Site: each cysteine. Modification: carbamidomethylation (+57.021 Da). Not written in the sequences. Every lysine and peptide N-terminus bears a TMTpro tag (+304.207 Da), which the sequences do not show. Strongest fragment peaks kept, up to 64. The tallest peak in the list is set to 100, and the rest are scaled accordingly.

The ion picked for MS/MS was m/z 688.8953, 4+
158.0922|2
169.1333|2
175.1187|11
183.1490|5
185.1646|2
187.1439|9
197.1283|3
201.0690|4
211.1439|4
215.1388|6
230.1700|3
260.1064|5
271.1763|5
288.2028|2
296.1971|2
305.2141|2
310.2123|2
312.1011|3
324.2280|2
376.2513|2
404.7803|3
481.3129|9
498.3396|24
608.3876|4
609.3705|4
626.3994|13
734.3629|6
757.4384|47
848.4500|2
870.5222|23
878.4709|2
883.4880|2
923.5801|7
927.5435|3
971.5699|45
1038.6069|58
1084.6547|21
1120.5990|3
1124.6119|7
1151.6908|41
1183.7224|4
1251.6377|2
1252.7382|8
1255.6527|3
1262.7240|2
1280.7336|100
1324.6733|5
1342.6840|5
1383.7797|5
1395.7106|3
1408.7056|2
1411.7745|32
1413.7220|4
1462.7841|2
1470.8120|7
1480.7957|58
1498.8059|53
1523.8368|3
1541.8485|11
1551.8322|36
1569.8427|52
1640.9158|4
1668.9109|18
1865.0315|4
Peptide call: AKDDLEMSAVITIMQPILR [99%]
Theoretical neutral mass: 2751.5524 Da
Precursor error: -0.1 ppm
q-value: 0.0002
Source protein: Inositol 1,4,5-trisphosphate-gated calcium channel ITPR1 (Itpr1, P29994)
Position in protein: 1953-1971
Residues whose order the peaks leave open: P16-I17
Fragment annotation: 1280.7336: b6, 1480.7957: b8-H2O, 1038.6069: b4, 1498.8059: b8, 1569.8427: b9, 757.4384: y6, 971.5699: y8, 1151.6908: b5, 1551.8322: b9-H2O, 1411.7745: b7, 498.3396: y4, 870.5222: y7, 1084.6547: y9, 1668.9109: b10, 626.3994: y5, 1541.8485: a9, 175.1187: y1, 481.3129: y4-NH3, 187.1439: IT-CO internal, 1252.7382: a6, 923.5801: b3, 1470.8120: a8, 215.1388: IT internal, 1383.7797: a7, 260.1064: MQ internal, 183.1490: PI-CO internal, 271.1763: y2-NH3, 1865.0315: b12-H2O, 609.3705: y5-NH3, 211.1439: PI internal, 1183.7224: y10, 1640.9158: a10, 197.1283: IT-H2O internal, 404.7803: b2²⁺, 288.2028: y2, 324.2280: PIL internal, 1262.7240: b6-H2O, 158.0922: y1-NH3, 376.2513: b1, 305.2141: cleaved tag

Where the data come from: Sampled organism(s): Rattus norvegicus. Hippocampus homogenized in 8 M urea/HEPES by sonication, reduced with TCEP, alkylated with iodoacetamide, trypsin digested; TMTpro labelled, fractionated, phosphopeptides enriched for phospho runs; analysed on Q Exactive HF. Conditions of this sample: material: hippocampus; time: young adult (8 weeks old at start); tmt mix: ethanol gavage and water gavage rats; fraction: 12. Digestion: trypsin. Source instrument: Q Exactive HF.